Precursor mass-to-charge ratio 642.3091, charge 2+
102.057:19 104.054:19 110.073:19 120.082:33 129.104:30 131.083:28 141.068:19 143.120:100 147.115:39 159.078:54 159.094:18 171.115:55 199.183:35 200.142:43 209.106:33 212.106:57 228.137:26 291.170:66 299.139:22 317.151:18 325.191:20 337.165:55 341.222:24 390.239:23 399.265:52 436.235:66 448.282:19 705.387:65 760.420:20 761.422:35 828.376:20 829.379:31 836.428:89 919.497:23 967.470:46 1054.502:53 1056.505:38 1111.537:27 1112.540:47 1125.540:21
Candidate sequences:
1) ASASMMSDLVSGK: 99%
Modified residues: none
Elemental formula: C51H90N14O20S2
Precursor error: +10.8 ppm
Intensity explained: 43%
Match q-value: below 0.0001
Measured neutral mass: 1282.604 Da
Order not fixed by the main ion series: A1-S2, S7-L9, S11-G12
Fragment annotation: 147.115 [y1]; 291.170 [y3]; 390.239 [y4]; 705.387 [y7]; 836.428 [y8]; 967.470 [y9]; 1054.502 [y10]; 1125.540 [y11]; 159.078 [b2]; 317.151 [b4]; 129.104 [y1-H2O]; 141.068 [b2-H2O]; 212.106 [b3-H2O]; 299.139 [b4-H2O]; 131.083 [a2]; 104.054 [imm M]

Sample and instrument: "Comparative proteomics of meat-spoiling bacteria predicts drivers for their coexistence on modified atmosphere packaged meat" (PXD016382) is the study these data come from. Experimental condition: material: bacterial cells; medium: meat simulation medium; time: exponential growth phase. The enzyme used for digestion was trypsin. Acquisition: HCD on Q Exactive HF-X.